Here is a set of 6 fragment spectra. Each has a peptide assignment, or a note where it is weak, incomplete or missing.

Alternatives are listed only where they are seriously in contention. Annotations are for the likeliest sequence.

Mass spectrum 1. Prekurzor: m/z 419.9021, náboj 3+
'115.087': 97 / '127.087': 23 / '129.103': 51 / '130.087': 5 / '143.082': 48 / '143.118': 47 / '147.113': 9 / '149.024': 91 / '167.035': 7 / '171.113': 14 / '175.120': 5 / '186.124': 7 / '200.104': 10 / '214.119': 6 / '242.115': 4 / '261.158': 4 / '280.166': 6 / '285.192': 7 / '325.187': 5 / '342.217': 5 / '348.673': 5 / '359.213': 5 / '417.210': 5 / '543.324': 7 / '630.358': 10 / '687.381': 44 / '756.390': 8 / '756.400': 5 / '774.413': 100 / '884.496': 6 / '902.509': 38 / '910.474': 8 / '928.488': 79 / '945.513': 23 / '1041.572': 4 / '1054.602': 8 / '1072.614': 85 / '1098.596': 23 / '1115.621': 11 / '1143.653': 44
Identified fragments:
  774.413 y8
  115.087 a2
  928.488 y9-NH3
  129.103 y1-H2O
  143.082 b2
  143.118 internal GI-CO
  687.381 y7
  1098.596 y11-NH3
  945.513 y9
  171.113 internal GI
  1115.621 y11
  630.358 y6
  200.104 b3
  147.113 y1
  543.324 y5
  186.124 internal GK
  285.192 internal IK[Carbamyl]
  342.217 internal GIK[Carbamyl]
  130.087 y1-NH3
  756.400 y8-H2O
  1041.572 y10-NH3
  261.158 y2
Ranked matches:
#1 AAGIK[Carbamyl]SGSGKPNK	0.85
Explained intensity: 63%; Organism: Enterobacter cloacae; Measured neutral mass: 1256.684 Da; Residues the ladder does not order: G9-P11

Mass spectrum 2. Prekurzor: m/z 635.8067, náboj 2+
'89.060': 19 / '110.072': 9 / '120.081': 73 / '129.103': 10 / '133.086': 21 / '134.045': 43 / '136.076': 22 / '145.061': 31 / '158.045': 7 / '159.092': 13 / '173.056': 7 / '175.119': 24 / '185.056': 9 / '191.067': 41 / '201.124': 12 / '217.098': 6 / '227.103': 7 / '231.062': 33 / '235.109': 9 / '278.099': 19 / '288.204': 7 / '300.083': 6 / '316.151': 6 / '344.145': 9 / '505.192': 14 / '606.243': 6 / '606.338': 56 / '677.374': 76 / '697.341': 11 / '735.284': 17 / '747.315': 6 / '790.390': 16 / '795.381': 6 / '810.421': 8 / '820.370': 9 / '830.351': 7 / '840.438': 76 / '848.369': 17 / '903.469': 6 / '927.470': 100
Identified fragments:
  927.470 y8
  840.438 y7
  677.374 y6
  120.081 imm(F)
  606.338 y5
  231.062 b2
  175.119 y1
  136.076 imm(Y)
  201.124 internal LS
  235.109 internal YA
  344.145 b3
  288.204 y2
  316.151 a3
Ranked matches:
#1 N[Deamidated]DLSYAGNFLR	0.98
Explained intensity: 57%; Measured neutral mass: 1269.599 Da; Residues the ladder does not order: N1-D2, G7-F9

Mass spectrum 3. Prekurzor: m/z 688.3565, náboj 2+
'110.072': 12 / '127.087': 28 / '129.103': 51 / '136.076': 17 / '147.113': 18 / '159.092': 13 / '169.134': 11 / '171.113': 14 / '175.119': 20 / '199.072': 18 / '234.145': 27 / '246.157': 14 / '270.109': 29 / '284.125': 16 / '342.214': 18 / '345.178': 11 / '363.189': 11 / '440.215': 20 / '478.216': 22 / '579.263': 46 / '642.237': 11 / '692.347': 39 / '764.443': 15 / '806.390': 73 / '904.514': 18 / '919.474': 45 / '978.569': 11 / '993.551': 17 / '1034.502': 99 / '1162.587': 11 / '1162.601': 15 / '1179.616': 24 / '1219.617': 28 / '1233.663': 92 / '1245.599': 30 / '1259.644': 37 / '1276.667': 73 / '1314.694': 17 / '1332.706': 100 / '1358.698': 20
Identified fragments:
  1034.502 y9
  806.390 y7
  129.103 y1-H2O
  579.263 y5
  919.474 y8
  692.347 y6
  1245.599 y11-NH3
  234.145 y2
  478.216 y4
  440.215 b4-NH3
  147.113 y1
  342.214 b3
  171.113 b2
  345.178 y3-H2O
  363.189 y3
Ranked matches:
#1 LGK[Carbamyl]DLNLTDESK	0.90
Explained intensity: 44%; Measured neutral mass: 1374.698 Da; Residues the ladder does not order: L1-G2

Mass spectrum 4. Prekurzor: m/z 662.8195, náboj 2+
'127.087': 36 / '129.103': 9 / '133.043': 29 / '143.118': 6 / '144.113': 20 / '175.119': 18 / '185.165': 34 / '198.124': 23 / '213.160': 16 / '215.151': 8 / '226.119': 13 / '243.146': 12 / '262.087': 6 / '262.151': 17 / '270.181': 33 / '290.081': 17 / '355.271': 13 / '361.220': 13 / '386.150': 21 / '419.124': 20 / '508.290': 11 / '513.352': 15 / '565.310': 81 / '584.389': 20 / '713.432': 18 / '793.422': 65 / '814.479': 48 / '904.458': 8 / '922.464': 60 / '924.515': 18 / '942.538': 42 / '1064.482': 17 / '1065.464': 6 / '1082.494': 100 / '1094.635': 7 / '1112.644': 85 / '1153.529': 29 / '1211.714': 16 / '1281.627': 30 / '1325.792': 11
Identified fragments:
  1082.494 y9
  565.310 y5
  793.422 y7
  922.464 y8
  133.043 imm(C(cam))
  1153.529 y10
  386.150 b3-NH3
  144.113 a1
  419.124 internal C[Carbamidomethyl]EE
  175.119 y1
  262.151 y2
  290.081 internal C[Carbamidomethyl]E
  1064.482 y9-H2O
  361.220 y3
  226.119 b2-NH3
  243.146 b2
  508.290 y4
  215.151 a2
  904.458 y8-H2O
  262.087 internal C[Carbamidomethyl]E-CO
  1065.464 y9-NH3
Ranked matches:
#1 K[Carbamyl]AC[Carbamidomethyl]EEVGFVSR	0.85
Explained intensity: 54%; Organism: Enterobacter cloacae; Measured neutral mass: 1323.624 Da; Residues the ladder does not order: E5-V6

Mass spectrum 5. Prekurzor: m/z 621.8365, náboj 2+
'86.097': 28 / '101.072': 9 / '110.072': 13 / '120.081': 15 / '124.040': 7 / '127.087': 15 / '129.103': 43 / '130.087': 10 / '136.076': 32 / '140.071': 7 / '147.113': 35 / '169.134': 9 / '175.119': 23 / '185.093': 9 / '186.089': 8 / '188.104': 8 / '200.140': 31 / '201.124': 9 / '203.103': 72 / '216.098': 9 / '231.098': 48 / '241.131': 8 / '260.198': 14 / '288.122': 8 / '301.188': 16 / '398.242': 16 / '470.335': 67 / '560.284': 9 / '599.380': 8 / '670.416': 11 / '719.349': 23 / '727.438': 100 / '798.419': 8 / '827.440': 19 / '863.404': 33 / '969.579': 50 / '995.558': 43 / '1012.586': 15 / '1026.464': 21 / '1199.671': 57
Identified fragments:
  727.438 y7
  203.103 a2
  470.335 y4
  231.098 b2
  995.558 y10-NH3
  129.103 y1-H2O
  147.113 y1
  86.097 imm(L/I)
  1012.586 y10
  260.198 y2
  670.416 y6
  130.087 y1-NH3
  599.380 y5
  288.122 b3
Ranked matches:
#1 TEGGK[Carbamyl]GAEPLLK	0.90
Explained intensity: 52%; Measured neutral mass: 1241.658 Da; Residues the ladder does not order: T1-E2, G4-K5, P9-L10

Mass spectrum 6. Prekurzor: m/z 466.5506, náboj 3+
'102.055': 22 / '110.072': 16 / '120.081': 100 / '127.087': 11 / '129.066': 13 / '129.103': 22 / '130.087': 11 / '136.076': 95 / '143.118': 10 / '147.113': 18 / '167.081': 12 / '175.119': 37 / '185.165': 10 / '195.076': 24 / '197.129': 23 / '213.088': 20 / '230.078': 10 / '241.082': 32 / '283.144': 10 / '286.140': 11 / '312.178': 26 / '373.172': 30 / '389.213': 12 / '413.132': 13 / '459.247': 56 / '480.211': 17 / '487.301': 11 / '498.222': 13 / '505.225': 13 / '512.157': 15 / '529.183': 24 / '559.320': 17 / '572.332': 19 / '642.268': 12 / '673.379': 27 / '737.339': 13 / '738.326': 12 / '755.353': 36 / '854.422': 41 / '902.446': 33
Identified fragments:
  854.422 y7
  755.353 y6
  241.082 b2-H2O
  373.172 y3-NH3
  529.183 y4
  129.103 y1-H2O
  102.055 a1
  147.113 y1
  512.157 y4-NH3
  737.339 y6-H2O
  413.132 b4-H2O
  642.268 y5
  738.326 y6-NH3
  130.087 y1-NH3
  286.140 internal DGI
Ranked matches:
#1 EEDGIVLIDQDK + an aluminium ion in place of three protons (+23.958 Da) (site open)	0.40
Measured neutral mass: 1396.630 Da

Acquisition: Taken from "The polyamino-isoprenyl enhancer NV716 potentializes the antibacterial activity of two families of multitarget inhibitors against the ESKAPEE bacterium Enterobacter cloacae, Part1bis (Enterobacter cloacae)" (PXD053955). The analysed material came from Enterobacter cloacae. Proteolysis: trypsin. Which instrument? Q Exactive Plus. The software merged each recognised isotope cluster into one peak at charge 1.